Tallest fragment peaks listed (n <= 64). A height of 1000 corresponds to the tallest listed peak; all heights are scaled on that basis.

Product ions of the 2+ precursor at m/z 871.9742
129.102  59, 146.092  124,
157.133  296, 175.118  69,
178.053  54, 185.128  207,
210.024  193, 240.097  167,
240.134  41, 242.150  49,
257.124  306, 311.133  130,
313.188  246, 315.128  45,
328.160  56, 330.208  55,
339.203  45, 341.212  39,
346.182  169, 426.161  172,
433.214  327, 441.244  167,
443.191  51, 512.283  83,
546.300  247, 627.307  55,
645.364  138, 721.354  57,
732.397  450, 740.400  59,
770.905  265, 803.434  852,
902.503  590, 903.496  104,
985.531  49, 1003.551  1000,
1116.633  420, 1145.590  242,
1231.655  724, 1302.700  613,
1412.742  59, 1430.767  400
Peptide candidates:
1. AIQQADLTVASVLSGNR	99%
Theoretical neutral mass: 1741.9323 Da; Intensity explained: 83%; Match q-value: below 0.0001; Protein's organism: Pseudomonas aeruginosa; Stretches of unproven order: A1-I2, G15-N16
Explained peaks:
* 175.118 = y1
* 346.182 = y3
* 433.214 = y4
* 546.300 = y5
* 645.364 = y6
* 732.397 = y7
* 803.434 = y8
* 902.503 = y9
* 1003.551 = y10
* 1116.633 = y11
* 1231.655 = y12
* 1302.700 = y13
* 1430.767 = y14
* 185.128 = b2
* 313.188 = b3
* 441.244 = b4
* 512.283 = b5
* 627.307 = b6
* 985.531 = y10-H2O
* 1412.742 = y14-H2O
* 770.905 = y15-H2O++
* 157.133 = a2
* 242.150 = internal IQ
* 257.124 = internal QQ
* 315.128 = internal QAD
* 328.160 = internal QQA

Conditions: The sample was obtained from Pseudomonas aeruginosa PAO1. Cells lysed by sonication; protein precipitated with ammonium acetate in methanol, reduced, alkylated and digested with trypsin; nanoLC-MS/MS on an EASY-nLC 1000 with a Q Exactive Plus, label-free shotgun proteomics. Sample details: strain: PAO1; material: cell lysate; medium: iron-starvation medium. Digestion of the proteins employed trypsin.